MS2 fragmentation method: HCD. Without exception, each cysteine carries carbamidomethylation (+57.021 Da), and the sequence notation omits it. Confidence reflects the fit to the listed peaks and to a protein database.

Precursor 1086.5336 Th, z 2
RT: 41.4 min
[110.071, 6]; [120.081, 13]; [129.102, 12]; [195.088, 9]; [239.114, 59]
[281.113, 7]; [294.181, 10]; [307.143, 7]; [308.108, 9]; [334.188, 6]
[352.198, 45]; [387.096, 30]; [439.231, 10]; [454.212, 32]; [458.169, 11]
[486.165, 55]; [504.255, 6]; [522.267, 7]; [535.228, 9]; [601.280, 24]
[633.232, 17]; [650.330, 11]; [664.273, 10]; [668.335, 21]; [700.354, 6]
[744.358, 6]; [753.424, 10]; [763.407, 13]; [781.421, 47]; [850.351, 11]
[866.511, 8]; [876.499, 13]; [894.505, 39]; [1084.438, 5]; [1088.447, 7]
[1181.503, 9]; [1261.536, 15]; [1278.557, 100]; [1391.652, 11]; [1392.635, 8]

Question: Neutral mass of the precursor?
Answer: M = (m/z − 1.00728) × 2 = 2171.053 Da.

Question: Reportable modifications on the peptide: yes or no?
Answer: No modification to report.

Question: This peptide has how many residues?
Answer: Residue count: 18.

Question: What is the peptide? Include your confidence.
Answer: THLSTQLLPPSFWENNCK (high)

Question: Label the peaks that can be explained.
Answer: immonium H at 110.07; immonium F at 120.08; y1-H2O at 129.10; b2 at 239.11; y2 at 307.14; b3-H2O at 334.19; b3 at 352.20; b4 at 439.23; b5-H2O at 522.27; y4 at 535.23; b6-H2O at 650.33; y5 at 664.27; b6 at 668.34; y12-NH3²⁺ at 744.36; a7 at 753.42; b7-H2O at 763.41; b7 at 781.42; y6 at 850.35; a8 at 866.51; b8-H2O at 876.50; b8 at 894.51; y9 at 1181.50; y10-NH3 at 1261.54; y10 at 1278.56; y11 at 1391.65

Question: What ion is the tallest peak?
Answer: The signal at m/z 1278.557 is annotated y10: the last 10 residues (PPSFWENNCK), charge 1+.

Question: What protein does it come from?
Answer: Sulfotransferase 1C2 (SULT1C2, O00338), residues 108 to 125.